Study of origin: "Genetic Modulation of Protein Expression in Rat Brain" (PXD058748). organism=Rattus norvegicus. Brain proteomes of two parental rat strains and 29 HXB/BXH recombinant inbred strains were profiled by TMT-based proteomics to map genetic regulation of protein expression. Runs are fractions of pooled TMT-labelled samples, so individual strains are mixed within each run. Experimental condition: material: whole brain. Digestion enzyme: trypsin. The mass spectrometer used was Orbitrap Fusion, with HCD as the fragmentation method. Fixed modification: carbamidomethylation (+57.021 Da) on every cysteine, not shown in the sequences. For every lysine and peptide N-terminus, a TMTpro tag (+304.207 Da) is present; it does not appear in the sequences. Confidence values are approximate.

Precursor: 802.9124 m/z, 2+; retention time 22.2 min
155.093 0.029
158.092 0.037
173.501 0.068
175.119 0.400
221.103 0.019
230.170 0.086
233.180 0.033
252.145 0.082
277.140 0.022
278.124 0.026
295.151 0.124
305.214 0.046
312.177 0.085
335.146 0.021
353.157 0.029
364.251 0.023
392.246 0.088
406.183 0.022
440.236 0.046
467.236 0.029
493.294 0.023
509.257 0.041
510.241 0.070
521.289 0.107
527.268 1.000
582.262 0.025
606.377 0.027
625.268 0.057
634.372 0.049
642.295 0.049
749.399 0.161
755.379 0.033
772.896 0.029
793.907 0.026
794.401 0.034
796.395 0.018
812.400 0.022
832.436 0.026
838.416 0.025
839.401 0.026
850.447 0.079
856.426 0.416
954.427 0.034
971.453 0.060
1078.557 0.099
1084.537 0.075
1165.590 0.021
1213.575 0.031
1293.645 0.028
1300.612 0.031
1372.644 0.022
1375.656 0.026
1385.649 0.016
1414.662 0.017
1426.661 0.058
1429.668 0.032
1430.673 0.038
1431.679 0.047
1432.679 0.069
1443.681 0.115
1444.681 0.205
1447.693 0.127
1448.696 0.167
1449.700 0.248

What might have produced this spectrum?
SELDTIDSQHR
ID confidence: almost certain

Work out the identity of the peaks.
y1 175.119
y2 312.177
y3 440.236
y4 527.268
y5 642.295
y6 755.379
y7 856.426
y8 971.453
y9 1084.537
y10 1213.575
b1 392.246
b2 521.289
b3 634.372
b4 749.399
b5 850.447
b7 1078.557
b8 1165.590
b9 1293.645
y1-NH3 158.092
y2-NH3 295.151
y4-H2O 509.257
y4-NH3 510.241
y5-NH3 625.268
y7-H2O 838.416
y7-NH3 839.401
y8-NH3 954.427
b5-H2O 832.436
a1 364.251
a2 493.294
a3 606.377
precursor-H2O^2+ 793.907
precursor-NH3^2+ 794.401
int. SQH-H2O 335.146
int. SQH 353.157
cleaved tag 305.214

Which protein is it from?
Excitatory amino acid transporter 2 (Slc1a2, P31596), residues 498 to 508; it is shared, with other genes numbering 5.

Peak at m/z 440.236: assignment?
The m/z 440.236 peak is y3, meaning the last 3 residues (QHR), charge 1+.